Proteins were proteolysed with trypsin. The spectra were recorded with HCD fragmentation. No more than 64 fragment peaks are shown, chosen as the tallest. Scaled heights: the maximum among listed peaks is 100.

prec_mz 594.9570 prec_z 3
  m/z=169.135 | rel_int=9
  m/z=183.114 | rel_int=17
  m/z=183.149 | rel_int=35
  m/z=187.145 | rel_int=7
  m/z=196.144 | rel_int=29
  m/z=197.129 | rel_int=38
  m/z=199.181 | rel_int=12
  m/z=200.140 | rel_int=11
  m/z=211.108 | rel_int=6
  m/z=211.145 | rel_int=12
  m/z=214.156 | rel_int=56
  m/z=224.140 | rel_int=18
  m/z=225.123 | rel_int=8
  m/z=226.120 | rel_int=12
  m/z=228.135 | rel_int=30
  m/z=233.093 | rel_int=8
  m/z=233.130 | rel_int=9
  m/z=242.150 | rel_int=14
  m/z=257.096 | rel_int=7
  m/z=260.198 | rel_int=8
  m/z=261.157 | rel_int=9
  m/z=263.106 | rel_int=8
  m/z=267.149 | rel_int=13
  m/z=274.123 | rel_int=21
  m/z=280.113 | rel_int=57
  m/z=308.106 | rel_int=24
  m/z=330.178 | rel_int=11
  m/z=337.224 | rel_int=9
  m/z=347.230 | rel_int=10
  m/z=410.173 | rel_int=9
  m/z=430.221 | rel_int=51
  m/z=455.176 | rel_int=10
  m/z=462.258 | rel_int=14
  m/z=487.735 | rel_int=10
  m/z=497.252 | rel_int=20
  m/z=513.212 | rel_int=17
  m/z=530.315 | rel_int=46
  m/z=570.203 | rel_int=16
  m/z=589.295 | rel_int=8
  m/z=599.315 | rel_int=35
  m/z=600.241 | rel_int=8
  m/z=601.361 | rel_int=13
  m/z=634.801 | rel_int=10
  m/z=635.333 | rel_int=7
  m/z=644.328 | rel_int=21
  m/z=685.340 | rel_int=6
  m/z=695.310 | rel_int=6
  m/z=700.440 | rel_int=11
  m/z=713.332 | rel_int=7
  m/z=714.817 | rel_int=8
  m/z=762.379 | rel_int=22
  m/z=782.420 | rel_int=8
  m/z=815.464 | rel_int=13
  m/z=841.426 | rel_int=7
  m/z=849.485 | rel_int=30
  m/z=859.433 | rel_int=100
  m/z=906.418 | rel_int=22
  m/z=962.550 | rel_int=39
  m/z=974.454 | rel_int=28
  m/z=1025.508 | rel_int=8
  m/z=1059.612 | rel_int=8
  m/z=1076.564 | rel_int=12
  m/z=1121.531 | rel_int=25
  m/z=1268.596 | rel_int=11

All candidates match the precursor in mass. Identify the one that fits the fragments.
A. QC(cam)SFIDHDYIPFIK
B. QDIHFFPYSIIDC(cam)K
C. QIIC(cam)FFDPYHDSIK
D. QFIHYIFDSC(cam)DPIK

(C)
The b and y ions that match come to 1 for A, 0 for B, 14 for C and 1 for D.

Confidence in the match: 99%
What each peak is: a2 at 214.156, b2-18 at 224.140, b2-17 at 225.123, b2 at 242.150, y2 at 260.198, internal-IC(cam) at 274.123, internal-C(cam)F-28 at 280.113, internal-C(cam)F at 308.106, b3-18 at 337.224, y3 at 347.230, internal-FFD at 410.173, y7^2 at 430.221, internal-C(cam)FF at 455.176, y4 at 462.258, y8^2 at 487.735, b4-18 at 497.252, internal-DPYH at 513.212, internal-C(cam)FFD at 570.203, y5 at 599.315, internal-PYHDS at 600.241, y10^2 at 634.801, b5-18 at 644.328, y11^2 at 714.817, y6 at 762.379, y7-18 at 841.426, y7 at 859.433, b7-18 at 906.418, y8 at 974.454, y9 at 1121.531, y10 at 1268.596